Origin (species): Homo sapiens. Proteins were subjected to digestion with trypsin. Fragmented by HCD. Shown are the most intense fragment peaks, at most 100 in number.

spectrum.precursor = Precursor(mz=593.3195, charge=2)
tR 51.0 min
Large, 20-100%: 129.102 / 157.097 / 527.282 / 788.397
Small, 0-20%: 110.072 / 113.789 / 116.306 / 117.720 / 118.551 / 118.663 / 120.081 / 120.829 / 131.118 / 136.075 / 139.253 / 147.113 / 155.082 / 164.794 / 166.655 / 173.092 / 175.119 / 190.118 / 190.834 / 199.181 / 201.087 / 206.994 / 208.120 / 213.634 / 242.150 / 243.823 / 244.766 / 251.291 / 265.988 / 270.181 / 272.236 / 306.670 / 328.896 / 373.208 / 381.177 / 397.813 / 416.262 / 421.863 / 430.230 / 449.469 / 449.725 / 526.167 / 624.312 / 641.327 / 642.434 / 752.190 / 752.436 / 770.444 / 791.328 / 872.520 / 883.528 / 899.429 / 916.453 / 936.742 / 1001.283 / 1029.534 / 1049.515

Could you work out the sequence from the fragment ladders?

With m/z 593.3195 and charge 2+, the precursor has a neutral mass of 1184.624 Da.

With water plus a proton (19.018) as the starting point, the y ladder from the C-terminus reads:
y1 147.113: +128.095 = K
y3 373.208: +226.095 = a gap that could be E + P
y4 430.230: +57.022 = G
y5 527.282: +97.052 = P
y6 641.327: +114.045 = N
y7 788.397: +147.070 = F
y8 916.453: +128.056 = Q
y9 1029.534: +113.081 = L/I
MH+ - last y ion: 156.10 = a gap that could be R, or G + V

b series read N-terminus first; origin at a proton (1.007):
b? 157.097: +156.090 = a gap that could be R, or G + V
b? 270.181: +113.084 = L/I

Result: {156.090}LQFNPG{226.095}K, incomplete where a mass is shown. Leu and Ile weigh the same, so both are written L.

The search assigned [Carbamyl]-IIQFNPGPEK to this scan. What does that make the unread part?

The gap of 156.090 is [Carbamyl]-I, calculated 156.090.
The gap of 226.095 is PE, calculated 226.095.
Its calculated mass is 1184.619 Da, and the precursor gives 1184.624.

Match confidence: high
Peaks accounted for: 147.113: y1+, 373.208: y3+, 430.230: y4+, 527.282: y5+, 641.327: y6+, 788.397: y7+, 916.453: y8+, 1029.534: y9+, 157.097: b1+, 270.181: b2+, 899.429: y8-NH3+, 449.725: y8-H2O++, 129.102: a1+, 155.082: internal-PG, 242.150: internal-IQ, 381.177: internal-PGPE, 120.081: immonium F